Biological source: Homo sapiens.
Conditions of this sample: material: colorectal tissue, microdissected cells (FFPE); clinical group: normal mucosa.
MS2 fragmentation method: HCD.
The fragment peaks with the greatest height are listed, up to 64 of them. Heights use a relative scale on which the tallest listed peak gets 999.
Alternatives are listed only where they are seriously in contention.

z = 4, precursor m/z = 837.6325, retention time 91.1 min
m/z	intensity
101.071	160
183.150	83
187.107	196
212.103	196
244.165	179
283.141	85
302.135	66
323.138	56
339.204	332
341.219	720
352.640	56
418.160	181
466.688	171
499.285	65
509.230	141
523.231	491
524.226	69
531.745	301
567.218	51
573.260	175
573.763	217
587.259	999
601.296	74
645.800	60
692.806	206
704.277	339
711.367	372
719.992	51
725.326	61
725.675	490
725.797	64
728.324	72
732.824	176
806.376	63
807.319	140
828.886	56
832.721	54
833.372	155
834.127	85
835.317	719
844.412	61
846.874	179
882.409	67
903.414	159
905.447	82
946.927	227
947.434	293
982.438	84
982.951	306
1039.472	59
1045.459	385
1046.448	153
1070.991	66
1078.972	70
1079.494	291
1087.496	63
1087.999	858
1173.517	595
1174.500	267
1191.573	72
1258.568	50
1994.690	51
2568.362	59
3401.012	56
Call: (+42.01)-SENHGHMPLQPNASLNEEEGTQGHPDGTPPK
Assignment confidence: confident, 99%
Mods: acetylation on the N-terminus
Calculated mass: 3346.4909 Da
Error: +3.0 ppm
Intensity explained: 75%
Backbone bonds with an ion: 18 of 30
Observed mass: 3346.501 Da
Order not fixed by the main ion series: S1-G5, N16-E17, G20-Q22, G23-H24, P25-D26, G27-T28, P30-K31
Fragment ions:
mz,ion
244.165,y2 +PK
341.219,y3 +P
499.285,y5 +GT
711.367,y7 +PD
905.447,y9 +GH
1191.573,y12 +GTQ
725.326,y14 2+ +EE
846.874,y16 2+ +NE
903.414,y17 2+ +L
946.927,y18 2+ +S
982.438,y19 2+ +A
1039.472,y20 2+ +N
1087.999,y21 2+ +P
725.675,y21 3+
567.218,b5
704.277,b6 +H
352.640,b6 2+
835.317,b7 +M
418.160,b7 2+
466.688,b8 2+ +P
1045.459,b9 +L
523.231,b9 2+
1173.517,b10 +Q
587.259,b10 2+
692.806,b12 2+ +PN
728.324,b13 2+ +A
1078.972,b19 2+
1079.494,y21-NH3 2+
807.319,a7
833.372,p-NH3 4+
212.103,internal-PN
283.141,internal-PNA
339.204,internal-PLQ
101.071,immonium Q
947.434,y18 2+ 13C